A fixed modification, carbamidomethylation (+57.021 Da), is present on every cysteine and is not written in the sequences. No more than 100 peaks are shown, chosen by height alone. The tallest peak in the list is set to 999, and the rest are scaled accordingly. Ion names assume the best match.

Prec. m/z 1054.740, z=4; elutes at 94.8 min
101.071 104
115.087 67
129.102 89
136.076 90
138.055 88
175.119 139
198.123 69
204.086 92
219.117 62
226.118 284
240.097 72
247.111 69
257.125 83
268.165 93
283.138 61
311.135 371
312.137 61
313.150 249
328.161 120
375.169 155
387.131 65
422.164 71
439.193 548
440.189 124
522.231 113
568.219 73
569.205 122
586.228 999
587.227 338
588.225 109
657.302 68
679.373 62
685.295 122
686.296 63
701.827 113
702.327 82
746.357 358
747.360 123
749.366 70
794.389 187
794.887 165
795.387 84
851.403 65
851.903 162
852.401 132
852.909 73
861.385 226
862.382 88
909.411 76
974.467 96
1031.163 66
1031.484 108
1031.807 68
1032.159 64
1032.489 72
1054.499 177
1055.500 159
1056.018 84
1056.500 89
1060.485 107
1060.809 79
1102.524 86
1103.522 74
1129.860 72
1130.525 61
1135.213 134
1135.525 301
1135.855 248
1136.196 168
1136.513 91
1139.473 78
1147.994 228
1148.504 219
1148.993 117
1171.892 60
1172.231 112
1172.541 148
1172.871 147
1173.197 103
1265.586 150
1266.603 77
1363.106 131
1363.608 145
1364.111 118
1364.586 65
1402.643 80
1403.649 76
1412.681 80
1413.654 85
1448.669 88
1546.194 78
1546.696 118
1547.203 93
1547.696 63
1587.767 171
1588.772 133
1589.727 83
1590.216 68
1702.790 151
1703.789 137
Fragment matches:
- 101.071: a1
- 136.076: immonium Y
- 175.119: y1
- 268.165: int(PVA)
- 311.135: b3-NH3
- 312.137: b3-NH3 13C
- 313.150: int(PQS)
- 328.161: b3
- 439.193: b4-NH3
- 701.827: y10++
- 702.327: y10++ 13C
- 746.357: y5
- 747.360: y5 13C
- 794.389: y12++
- 794.887: y12++ 13C
- 795.387: y12++ 13C2
- 851.403: y13++
- 861.385: y6
- 862.382: y6 13C
- 974.467: y7
- 1102.524: y8
- 1103.522: y8 13C
- 1265.586: y9
- 1402.643: y10
- 1403.649: y10 13C
- 1587.767: y12
- 1588.772: y12 13C
Possible peptides: {"QAQQMVQPQSPVAVSQSKPGCYDNGKHYQIN[Deamidated]QQWER": "fairly high"}
Mods: deamidation on N31 | Formula: C180H275N55O59S2 | Monoisotopic mass: 4214.9651 Da | Species: Homo sapiens | Precursor neutral mass: 4214.931 Da | Residues the ladder does not order: Q1-Q3, Q4-D23, G25-K26, Q32-E35

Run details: The sample was taken from Homo sapiens. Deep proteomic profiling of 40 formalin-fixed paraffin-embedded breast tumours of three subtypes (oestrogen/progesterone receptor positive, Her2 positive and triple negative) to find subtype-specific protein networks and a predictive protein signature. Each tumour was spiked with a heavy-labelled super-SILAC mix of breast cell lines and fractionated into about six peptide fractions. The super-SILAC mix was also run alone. The sample: material: breast tumour tissue (FFPE) spiked with super-SILAC mix. Peptides were generated by digestion with trypsin. Fragmentation mode: HCD.